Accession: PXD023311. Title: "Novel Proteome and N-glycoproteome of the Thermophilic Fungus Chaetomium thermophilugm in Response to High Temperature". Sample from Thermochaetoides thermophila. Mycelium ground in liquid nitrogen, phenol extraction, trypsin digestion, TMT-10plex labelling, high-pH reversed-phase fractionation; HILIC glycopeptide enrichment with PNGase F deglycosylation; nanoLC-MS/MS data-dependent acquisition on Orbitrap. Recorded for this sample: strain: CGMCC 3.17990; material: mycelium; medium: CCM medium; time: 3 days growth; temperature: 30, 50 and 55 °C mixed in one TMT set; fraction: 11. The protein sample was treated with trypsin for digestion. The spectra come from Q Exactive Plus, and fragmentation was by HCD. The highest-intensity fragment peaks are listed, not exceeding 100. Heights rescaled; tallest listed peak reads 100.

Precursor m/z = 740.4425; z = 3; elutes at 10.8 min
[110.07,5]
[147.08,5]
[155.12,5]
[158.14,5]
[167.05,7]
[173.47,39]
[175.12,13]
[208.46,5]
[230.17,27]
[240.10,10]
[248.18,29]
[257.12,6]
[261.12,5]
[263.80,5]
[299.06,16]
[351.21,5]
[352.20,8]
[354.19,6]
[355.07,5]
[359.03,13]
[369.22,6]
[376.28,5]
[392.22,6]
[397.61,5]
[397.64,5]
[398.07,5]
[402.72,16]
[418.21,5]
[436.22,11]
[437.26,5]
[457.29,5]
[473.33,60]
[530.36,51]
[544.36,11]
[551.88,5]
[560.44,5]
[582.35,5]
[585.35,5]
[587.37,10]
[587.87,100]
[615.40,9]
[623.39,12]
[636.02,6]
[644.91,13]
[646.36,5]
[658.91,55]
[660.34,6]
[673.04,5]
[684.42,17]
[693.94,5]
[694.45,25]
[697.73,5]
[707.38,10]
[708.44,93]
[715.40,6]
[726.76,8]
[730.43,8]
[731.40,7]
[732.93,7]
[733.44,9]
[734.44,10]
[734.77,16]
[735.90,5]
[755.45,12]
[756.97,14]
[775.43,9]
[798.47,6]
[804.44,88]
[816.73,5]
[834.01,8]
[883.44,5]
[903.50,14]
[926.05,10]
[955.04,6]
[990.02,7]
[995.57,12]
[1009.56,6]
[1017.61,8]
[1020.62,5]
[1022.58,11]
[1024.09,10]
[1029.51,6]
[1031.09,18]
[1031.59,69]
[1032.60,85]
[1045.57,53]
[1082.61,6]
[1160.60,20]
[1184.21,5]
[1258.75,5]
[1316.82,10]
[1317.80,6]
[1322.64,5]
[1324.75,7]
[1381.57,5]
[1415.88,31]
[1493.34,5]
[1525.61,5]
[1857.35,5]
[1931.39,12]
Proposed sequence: [TMT6plex]-K[TMT6plex]K[TMT6plex]DDAAVPPGPSPPR
ID confidence: 99%
Formula: C91[13C]12H170N23[15N]3O27; Theoretical neutral mass: 2218.3042 Da; Precursor error: +0.6 ppm; Intensity explained: 46%; From protein: Putative GTPase-activating protein (CTHT_0070910, G0SFI1); Organism: Chaetomium thermophilum; Observed mass: 2218.306 Da
Peaks accounted for: 175.12 y(1), 230.17 intact tag, 351.21 y(3)-H2O, 352.20 y(3)-NH3, 354.19 y(7)(2+), 369.22 y(3), 402.72 y(8)(2+), 436.22 int. PPGPS, 530.36 b(3)(2+), 587.87 b(4)(2+), 623.39 b(5)(2+), 658.91 b(6)(2+), 707.38 y(7), 708.44 b(7)(2+), 734.44 precursor-H2O(3+), 734.77 precursor-H2O(3+) 13C, 756.97 b(8)(2+), 804.44 y(8), 834.01 b(10)(2+), 903.50 y(9), 926.05 b(12)(2+), 1045.57 y(11), 1160.60 y(12), 1316.82 b(6), 1415.88 b(7)